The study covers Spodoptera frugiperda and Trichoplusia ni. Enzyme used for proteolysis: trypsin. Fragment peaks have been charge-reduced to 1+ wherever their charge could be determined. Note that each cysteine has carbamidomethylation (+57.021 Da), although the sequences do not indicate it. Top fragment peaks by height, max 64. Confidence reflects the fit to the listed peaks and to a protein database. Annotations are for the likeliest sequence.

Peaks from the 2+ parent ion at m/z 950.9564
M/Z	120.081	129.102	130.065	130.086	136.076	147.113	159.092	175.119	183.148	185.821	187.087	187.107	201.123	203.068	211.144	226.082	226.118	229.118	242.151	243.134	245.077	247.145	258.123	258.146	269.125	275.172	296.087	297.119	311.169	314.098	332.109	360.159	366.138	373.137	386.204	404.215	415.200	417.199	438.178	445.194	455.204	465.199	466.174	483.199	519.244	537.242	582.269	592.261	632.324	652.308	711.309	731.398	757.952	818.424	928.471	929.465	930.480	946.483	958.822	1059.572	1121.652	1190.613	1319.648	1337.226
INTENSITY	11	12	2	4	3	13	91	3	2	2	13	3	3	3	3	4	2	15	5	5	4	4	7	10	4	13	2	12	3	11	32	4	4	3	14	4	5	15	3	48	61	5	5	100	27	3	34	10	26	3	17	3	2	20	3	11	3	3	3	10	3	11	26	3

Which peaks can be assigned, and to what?
147.113 y1, 275.172 y2, 404.215 y3, 519.244 y4, 632.324 y5, 731.398 y6, 818.424 y7, 946.483 y8, 1059.572 y9, 1190.613 y10, 1319.648 y11, 226.082 b2, 297.119 b3, 483.199 b4, 582.269 b5, 711.309 b6, 129.102 y1-H2O, 130.086 y1-NH3, 258.146 y2-NH3, 386.204 y3-H2O, 928.471 y8-H2O, 929.465 y8-NH3, 466.174 b4-NH3, 269.125 a3, 455.204 a4, 187.107 SV internal, 201.123 VE-CO internal, 229.118 VE internal, 242.151 LQ internal, 245.077 DE internal, 258.123 AW internal, 360.159 VEM internal, 373.137 DEQ internal, 415.200 WVE internal, 159.092 imm(W)

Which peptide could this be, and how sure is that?
[-17.0265]-QNAWVEMLQSVLDEQK
How sure: 99%

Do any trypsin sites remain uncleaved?
None were missed.

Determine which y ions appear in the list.
y1, y2, y3, y4, y5, y6, y7, y8, y9, y10 and y11.